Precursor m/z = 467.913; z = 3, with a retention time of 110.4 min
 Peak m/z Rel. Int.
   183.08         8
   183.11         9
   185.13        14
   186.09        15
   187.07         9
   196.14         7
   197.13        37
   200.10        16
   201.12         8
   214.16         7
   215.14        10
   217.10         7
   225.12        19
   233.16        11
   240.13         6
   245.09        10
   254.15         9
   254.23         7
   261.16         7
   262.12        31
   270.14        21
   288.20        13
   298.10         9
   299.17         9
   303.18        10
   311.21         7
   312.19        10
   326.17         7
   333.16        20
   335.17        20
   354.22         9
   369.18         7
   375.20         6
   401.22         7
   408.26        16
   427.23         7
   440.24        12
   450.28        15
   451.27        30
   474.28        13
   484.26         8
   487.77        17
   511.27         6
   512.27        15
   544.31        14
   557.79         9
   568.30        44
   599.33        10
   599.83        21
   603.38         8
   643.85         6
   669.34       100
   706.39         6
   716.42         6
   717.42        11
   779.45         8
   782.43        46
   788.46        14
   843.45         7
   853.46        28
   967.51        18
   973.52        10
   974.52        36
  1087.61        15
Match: SSLFNALTGAHQR, 99%
Chemical formula: C60H96N20O19 | Theoretical neutral mass: 1400.7161 Da | Bond coverage: 9 of 12 | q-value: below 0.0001 | From protein: Ferrous iron transport protein B (feoB-2, Q8KGB2) | Residues: 20-32 | Neutral mass: 1400.717 Da | Residues the ladder does not order: S1-L3, Q12-R13
Explained peaks: 270.14 is b3-H2O+ | 299.17 is internal NAL | 303.18 is y2+ | 326.17 is y6-H2O++ | 333.16 is internal FNA | 335.17 is y6++ | 375.20 is internal LFN | 427.23 is y8++ | 440.24 is y3+ | 484.26 is y9++ | 511.27 is y4+ | 557.79 is y10++ | 568.30 is y5+ | 669.34 is y6+ | 782.43 is y7+ | 853.46 is y8+ | 967.51 is y9+

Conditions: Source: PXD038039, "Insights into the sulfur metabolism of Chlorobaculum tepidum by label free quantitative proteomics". Source species: Chlorobaculum tepidum TLS. Experimental condition: material: whole cell lysate; time: 40 hours post incubation. Digested with trypsin. The fragments were produced by HCD.